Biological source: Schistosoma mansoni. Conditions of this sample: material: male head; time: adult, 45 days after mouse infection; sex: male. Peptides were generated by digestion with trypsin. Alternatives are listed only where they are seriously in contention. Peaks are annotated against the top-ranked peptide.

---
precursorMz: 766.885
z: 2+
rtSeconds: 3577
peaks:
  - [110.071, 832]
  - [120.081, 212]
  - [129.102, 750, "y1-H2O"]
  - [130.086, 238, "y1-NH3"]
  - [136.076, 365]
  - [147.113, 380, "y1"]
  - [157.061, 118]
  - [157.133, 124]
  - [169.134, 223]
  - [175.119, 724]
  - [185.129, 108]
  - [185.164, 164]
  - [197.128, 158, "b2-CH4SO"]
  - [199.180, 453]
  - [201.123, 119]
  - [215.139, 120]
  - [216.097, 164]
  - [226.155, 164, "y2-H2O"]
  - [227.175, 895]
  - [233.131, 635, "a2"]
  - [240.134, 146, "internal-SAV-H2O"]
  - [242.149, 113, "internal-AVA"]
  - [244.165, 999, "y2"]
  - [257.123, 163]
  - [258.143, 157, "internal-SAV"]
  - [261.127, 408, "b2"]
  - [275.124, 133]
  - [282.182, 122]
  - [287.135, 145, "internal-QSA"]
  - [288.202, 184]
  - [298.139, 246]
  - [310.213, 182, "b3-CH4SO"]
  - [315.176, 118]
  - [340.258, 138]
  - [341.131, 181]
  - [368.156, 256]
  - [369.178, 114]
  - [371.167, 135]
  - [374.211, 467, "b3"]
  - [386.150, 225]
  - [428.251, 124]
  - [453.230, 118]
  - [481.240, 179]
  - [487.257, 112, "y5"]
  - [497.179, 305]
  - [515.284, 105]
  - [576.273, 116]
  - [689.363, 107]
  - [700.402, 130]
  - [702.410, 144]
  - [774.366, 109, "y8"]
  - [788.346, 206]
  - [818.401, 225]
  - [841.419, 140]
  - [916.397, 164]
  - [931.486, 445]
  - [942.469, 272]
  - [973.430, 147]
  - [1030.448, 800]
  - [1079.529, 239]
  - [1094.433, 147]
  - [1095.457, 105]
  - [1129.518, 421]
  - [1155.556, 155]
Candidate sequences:
* M(+15.99)LIQSAVASEGADPK, probability 0.90
Formula: C64H109N17O24S
Monoisotopic mass: 1531.7552 Da
Matched intensity: 31%
Bonds covered: 6 of 14
Protein match: Putative vesicle-associated membrane protein (Vamp) (G4VKP4)
Residues: 211-225
Measured neutral mass: 1531.755 Da
Stretches of unproven order: M1-L2, Q4-V7, A8-E10, G11-D13